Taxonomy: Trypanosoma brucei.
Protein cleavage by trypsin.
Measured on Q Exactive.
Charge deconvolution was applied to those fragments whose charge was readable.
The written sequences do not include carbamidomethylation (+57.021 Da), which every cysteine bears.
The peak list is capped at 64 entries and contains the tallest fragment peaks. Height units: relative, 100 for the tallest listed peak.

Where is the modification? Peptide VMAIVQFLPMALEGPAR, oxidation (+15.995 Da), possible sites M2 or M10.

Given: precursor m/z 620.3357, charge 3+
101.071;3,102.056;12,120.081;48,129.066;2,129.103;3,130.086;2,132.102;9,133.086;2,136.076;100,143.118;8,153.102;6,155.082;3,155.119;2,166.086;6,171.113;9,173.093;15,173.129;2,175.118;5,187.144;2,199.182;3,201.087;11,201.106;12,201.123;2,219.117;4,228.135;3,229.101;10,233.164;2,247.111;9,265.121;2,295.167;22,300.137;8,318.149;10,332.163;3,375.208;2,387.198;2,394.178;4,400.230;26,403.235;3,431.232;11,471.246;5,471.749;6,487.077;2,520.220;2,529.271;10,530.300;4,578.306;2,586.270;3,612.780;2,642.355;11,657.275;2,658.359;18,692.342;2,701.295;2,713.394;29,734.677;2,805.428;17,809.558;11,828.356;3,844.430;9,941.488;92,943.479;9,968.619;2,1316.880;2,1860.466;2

The modified residue is M2: VM[+15.9949]AIVQFLPMALEGPAR. Ion evidence (b6 at 658.359, b7 at 805.428 and y9 at 941.488) fits M2, not M10.

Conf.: firm, 99%
Fragment ions:
175.118 → y1
400.230 → y4
529.271 → y5
642.355 → y6
713.394 → y7
844.430 → y8
941.488 → y9
471.246 → y9^2
247.111 → b2
318.149 → b3
431.232 → b4
530.300 → b5
658.359 → b6
805.428 → b7
229.101 → b2-18
300.137 → b3-18
219.117 → a2
403.235 → a4
155.082 → int. GP
228.135 → int. VQ
332.163 → int. M[+15.9949]AI
101.071 → imm Q
102.056 → imm E
120.081 → imm F